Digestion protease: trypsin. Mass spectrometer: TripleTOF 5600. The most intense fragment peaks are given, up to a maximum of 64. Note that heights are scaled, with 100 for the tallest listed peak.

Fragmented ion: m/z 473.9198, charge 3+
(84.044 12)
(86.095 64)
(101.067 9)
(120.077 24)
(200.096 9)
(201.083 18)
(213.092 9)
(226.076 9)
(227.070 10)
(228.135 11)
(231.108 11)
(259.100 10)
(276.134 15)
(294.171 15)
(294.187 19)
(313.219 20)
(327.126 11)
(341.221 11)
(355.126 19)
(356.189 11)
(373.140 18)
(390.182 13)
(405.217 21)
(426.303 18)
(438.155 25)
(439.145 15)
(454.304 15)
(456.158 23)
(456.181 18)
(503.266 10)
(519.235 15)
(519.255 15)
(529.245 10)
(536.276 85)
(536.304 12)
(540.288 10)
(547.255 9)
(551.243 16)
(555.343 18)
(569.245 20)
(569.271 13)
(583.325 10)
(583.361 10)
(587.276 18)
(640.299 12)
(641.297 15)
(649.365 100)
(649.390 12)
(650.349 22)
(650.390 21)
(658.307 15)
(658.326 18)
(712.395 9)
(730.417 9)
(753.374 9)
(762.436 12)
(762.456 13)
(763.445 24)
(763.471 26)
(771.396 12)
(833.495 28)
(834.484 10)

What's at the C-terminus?
K, lysine.

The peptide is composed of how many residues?
It contains 12 residues.

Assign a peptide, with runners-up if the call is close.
{"EDQTLALLNQFK": 0.99}

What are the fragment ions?
y5	649.365
y4	536.276
imm. L/I	86.095
y7	833.495
y3-NH3	405.217
y2	294.187
b3-H2O	355.126
b3	373.140
b4-H2O	456.181
b5	587.276
b6	658.307
y4-NH3	519.255
y6	762.456
b5-H2O	569.271
NQF internal	390.182
imm. E-H2O	84.044
b6-H2O	640.299
b7	771.396
LN internal	228.135
LLN internal	341.221
LNQF internal	503.266
b2-H2O	227.070
b7-H2O	753.374

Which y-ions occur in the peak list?
y2, y4, y5, y6 and y7.

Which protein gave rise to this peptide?
Spliceosome-associated protein CWC27 homolog (CWC27, Q6UX04), residues 382 to 393.

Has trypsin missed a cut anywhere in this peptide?
None present.